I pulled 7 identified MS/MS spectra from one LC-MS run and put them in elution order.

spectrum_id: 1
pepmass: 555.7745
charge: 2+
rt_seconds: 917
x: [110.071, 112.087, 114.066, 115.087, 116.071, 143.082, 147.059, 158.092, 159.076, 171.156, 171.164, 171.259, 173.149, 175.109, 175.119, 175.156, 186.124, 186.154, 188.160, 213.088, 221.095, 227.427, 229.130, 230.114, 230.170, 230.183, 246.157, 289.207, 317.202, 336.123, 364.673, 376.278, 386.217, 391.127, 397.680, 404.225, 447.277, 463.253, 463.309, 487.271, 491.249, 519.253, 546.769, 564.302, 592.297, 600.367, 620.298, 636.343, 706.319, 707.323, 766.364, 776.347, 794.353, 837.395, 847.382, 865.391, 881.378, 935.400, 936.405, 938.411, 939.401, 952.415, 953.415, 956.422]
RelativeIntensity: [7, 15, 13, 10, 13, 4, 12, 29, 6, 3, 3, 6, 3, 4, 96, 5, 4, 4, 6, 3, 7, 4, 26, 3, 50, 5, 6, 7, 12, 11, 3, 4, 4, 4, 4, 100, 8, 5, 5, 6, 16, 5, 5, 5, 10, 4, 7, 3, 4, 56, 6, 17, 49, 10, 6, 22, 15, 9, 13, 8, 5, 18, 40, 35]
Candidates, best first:
1. [+229.1629]-SC[+71.0371]TDSAAR [0.90]
Identified fragments: 404.23 y4, 175.12 y1, 707.32 b4, 230.17 cleaved tag, 794.35 b5, 158.09 y1-NH3, 229.13 y2-NH3, 865.39 b6, 776.35 b5-H2O, 491.25 b2, 112.09 immonium R-NH3, 317.20 b1, 592.30 b3, 837.40 a6, 115.09 int AA-CO, 620.30 y6, 289.21 a1, 159.08 int SA, 847.38 b6-H2O, 766.36 a5, 246.16 y2, 564.30 a3, 519.25 y5, 463.25 a2, 546.77 precursor-H2O(2+), 143.08 int AA, 391.13 int C[+71.0371]TD, 386.22 y4-H2O, 397.68 y7(2+), 230.11 int SAA

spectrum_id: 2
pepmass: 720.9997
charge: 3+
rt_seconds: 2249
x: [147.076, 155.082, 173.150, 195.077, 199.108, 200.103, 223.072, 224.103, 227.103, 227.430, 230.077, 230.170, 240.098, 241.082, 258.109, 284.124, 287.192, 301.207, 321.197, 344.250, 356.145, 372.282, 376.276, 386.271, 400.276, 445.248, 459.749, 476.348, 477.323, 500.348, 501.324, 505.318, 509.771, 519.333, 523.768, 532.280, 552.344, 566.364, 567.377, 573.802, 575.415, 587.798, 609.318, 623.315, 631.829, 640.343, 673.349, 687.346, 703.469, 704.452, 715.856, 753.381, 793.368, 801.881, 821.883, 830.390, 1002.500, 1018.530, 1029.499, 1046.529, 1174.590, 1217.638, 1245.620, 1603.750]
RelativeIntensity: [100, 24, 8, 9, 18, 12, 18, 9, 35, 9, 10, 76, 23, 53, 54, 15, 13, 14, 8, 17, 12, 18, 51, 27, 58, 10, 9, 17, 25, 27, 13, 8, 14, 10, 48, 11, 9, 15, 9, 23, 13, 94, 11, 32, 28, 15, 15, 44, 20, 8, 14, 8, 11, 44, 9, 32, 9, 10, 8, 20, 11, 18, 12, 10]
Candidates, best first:
1. [+229.1629]-RPC[+71.0371]PYEQAQGGDGPEEQ [0.90]
Identified fragments: 147.08 y1, 587.80 b7(2+), 230.17 cleaved tag, 258.11 y2-H2O, 523.77 b6(2+), 801.88 b12(2+), 687.35 b9(2+), 227.10 int PE, 623.32 b8(2+), 830.39 b13(2+), 386.27 b1, 155.08 int GP, 1046.53 b6, 1217.64 a8, 199.11 int PE-CO, 284.12 int GPE, 640.34 b3-NH3, 715.86 b10(2+), 1245.62 b8, 356.15 int PEE, 200.10 int QA, 1174.59 b7, 793.37 b12-NH3(2+), 230.08 int GGD, 1018.53 a6, 821.88 b13-NH3(2+), 1029.50 b6-NH3

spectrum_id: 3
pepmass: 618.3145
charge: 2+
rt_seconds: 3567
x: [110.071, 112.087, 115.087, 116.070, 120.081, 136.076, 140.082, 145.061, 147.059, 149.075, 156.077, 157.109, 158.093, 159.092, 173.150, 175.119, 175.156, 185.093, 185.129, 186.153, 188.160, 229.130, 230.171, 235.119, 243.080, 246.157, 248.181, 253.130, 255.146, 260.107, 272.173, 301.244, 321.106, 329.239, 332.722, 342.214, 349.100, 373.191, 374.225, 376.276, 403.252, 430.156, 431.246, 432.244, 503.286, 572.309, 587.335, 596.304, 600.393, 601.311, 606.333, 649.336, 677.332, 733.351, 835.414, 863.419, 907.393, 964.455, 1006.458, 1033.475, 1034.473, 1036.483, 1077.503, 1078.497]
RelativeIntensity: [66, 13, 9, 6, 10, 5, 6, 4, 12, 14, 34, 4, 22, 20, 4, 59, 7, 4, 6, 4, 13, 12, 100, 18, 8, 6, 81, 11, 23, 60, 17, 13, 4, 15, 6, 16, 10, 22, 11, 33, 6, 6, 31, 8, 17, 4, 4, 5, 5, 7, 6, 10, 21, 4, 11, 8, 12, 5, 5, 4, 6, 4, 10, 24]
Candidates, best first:
1. [+229.1629]-VC[+71.0371]C[+71.0371]WTPR [0.90]
Identified fragments: 230.17 cleaved tag, 175.12 y1, 255.15 y2-NH3, 158.09 y1-NH3, 677.33 b3, 159.09 immonium W, 503.29 b2, 272.17 y2, 329.24 b1, 301.24 a1, 112.09 immonium R-NH3, 907.39 y6, 835.41 a4, 649.34 a3, 863.42 b4, 964.46 b5, 733.35 y5, 157.11 y1-H2O

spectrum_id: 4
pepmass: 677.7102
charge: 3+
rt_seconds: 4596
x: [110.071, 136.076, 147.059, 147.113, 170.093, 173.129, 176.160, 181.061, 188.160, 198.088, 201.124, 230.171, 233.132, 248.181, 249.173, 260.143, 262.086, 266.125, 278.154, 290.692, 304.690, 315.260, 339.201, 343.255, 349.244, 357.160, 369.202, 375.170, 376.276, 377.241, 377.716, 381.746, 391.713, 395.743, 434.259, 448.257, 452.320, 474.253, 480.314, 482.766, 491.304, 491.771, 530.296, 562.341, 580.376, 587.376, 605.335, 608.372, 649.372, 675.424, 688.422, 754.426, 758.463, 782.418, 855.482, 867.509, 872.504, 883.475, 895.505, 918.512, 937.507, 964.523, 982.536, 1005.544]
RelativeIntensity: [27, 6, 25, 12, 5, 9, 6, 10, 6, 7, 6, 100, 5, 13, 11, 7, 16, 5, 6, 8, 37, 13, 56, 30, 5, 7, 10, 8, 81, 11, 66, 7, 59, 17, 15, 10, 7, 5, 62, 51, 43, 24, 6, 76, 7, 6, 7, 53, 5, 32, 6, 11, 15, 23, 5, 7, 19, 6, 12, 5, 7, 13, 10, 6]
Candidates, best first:
1. [+229.1629]-IHQC[+71.0371]ISINM[+15.9949]LADK[+229.1629] [0.90]
Identified fragments: 230.17 cleaved tag, 376.28 y1, 562.34 y3, 480.31 b2, 391.71 b4(2+), 608.37 b3, 482.77 b6-H2O(2+), 491.30 y2, 304.69 b3(2+), 675.42 y4, 343.26 b1, 110.07 immonium H, 491.77 b6(2+), 782.42 b4, 872.50 y6-CH4SO, 262.09 int NM[+15.9949], 758.46 y5-CH4SO, 964.52 b6-H2O, 315.26 a1, 895.51 b5, 754.43 a4, 448.26 b5(2+), 982.54 b6, 173.13 int IS-CO, 375.17 int C[+71.0371]IS, 580.38 a3, 452.32 a2, 605.34 b8(2+), 867.51 a5, 357.16 int C[+71.0371]IS-H2O, 201.12 int IS, 266.13 int HQ

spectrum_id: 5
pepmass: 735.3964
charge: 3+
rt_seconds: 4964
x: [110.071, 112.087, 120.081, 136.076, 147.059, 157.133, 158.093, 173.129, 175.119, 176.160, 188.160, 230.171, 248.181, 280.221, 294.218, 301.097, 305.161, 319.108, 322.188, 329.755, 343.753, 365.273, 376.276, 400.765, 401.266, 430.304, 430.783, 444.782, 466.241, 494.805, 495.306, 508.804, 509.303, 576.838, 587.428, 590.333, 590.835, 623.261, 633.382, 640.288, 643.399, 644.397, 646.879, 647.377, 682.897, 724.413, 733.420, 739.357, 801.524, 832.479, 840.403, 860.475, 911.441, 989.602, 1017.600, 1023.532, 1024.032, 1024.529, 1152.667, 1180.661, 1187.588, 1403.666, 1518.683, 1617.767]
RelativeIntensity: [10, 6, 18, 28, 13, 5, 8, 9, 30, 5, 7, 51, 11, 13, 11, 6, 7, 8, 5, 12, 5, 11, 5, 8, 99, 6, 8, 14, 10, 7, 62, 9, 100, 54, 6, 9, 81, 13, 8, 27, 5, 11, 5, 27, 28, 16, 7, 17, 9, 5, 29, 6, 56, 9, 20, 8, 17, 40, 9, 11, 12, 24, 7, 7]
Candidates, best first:
1. [+229.1629]-K[+229.1629]VDSEYIATVC[+71.0371]GSFR [0.90]
Identified fragments: 509.30 b5(2+), 401.27 b3(2+), 590.84 b6(2+), 911.44 y8, 230.17 cleaved tag, 1024.53 y9, 175.12 y1, 840.40 y7, 136.08 immonium Y, 682.90 b8(2+), 640.29 y5, 647.38 b7(2+), 1403.67 y12, 1017.60 b5, 120.08 immonium F, 739.36 y6, 724.41 b9-H2O(2+), 444.78 b4(2+), 623.26 y5-NH3, 1187.59 y10, 1180.66 b6, 294.22 b1(2+), 466.24 y4, 989.60 a5, 1152.67 a6, 801.52 b3, 158.09 y1-NH3, 319.11 int C[+71.0371]GS, 733.42 b9(2+), 305.16 y2-NH3, 1617.77 y14, 1518.68 y13, 112.09 immonium R-NH3, 587.43 b1, 301.10 int C[+71.0371]GS-H2O, 322.19 y2, 343.75 b2(2+)

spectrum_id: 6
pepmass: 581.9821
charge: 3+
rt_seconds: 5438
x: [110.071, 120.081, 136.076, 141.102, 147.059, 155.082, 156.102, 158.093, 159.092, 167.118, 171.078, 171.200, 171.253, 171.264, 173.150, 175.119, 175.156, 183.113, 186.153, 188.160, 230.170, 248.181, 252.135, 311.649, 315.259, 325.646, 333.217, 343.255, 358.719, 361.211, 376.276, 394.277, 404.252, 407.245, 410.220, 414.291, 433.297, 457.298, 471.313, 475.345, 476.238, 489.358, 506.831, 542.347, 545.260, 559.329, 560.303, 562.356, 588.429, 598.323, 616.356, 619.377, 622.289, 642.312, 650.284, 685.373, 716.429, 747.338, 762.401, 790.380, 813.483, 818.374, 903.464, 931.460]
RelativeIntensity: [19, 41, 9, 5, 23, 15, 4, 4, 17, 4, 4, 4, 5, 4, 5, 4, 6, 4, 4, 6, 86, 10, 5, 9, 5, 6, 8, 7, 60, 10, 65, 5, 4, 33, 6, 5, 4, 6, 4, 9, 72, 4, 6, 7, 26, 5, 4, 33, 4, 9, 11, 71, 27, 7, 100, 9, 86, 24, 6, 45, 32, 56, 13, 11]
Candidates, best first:
1. [+229.1629]-MDC[+71.0371]PALPPGWK[+229.1629] [0.90]
Identified fragments: 650.28 b3, 230.17 cleaved tag, 716.43 y4, 476.24 b2, 619.38 y3, 376.28 y1, 358.72 y4(2+), 818.37 b5, 790.38 a5, 562.36 y2, 407.25 y5(2+), 813.48 y5, 622.29 a3, 747.34 b4, 159.09 immonium W, 155.08 int PG, 903.46 a6, 931.46 b6, 361.21 b1, 333.22 a1, 252.14 int PPG

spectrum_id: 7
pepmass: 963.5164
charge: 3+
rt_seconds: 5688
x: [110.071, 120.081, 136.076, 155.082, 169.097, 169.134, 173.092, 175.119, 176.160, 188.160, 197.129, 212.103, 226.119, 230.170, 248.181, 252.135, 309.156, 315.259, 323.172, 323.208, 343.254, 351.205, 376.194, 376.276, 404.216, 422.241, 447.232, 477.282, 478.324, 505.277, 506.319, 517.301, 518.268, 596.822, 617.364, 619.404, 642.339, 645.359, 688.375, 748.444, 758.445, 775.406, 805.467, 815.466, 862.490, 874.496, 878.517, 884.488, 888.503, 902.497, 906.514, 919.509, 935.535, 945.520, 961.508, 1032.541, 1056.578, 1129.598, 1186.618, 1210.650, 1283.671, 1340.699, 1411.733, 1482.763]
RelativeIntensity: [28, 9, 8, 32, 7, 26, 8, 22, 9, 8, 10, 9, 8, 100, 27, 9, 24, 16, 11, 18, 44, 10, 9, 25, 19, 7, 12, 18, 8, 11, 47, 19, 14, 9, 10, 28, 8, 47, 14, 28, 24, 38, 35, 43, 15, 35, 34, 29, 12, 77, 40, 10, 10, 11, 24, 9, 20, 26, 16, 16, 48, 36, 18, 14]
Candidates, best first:
1. [+229.1629]-C[+71.0371]LQLGSPGPGPVAAGPGPASVSGLAAGSGR [0.90]
Identified fragments: 230.17 cleaved tag, 902.50 b6, 1283.67 y15, 645.36 b3, 815.47 b5, 775.41 y9, 1340.70 y16, 155.08 int PG, 884.49 b6-H2O, 169.13 int PV-CO, 1129.60 y13, 309.16 int PGPG, 758.45 b4, 961.51 y11, 175.12 y1, 1056.58 b8, 517.30 b2, 404.22 b1, 1411.73 y17, 1210.65 b10, 1186.62 y14, 1482.76 y18, 688.38 y8, 518.27 y6, 447.23 y5, 505.28 int PGPGPV, 323.17 int PGPA, 351.21 int PGPV, 617.36 a3, 197.13 int PV, 252.14 int PGP, 1032.54 y12, 376.19 y4, 212.10 int GPG, 226.12 int AGP, 642.34 y15(2+), 422.24 int PGPVA, 169.10 int PA

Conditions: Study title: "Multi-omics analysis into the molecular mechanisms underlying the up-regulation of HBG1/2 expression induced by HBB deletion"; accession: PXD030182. The sample is from Homo sapiens. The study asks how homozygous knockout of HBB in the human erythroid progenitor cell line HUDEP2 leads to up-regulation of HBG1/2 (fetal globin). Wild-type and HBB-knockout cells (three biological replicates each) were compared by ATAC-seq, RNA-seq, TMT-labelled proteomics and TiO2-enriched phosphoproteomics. Recorded for this sample: strain: HUDEP2; material: cells; mixed conditions: wild type and HBB knockout. Proteolysis: trypsin. MS instrument: LTQ Orbitrap | fragmentation: HCD.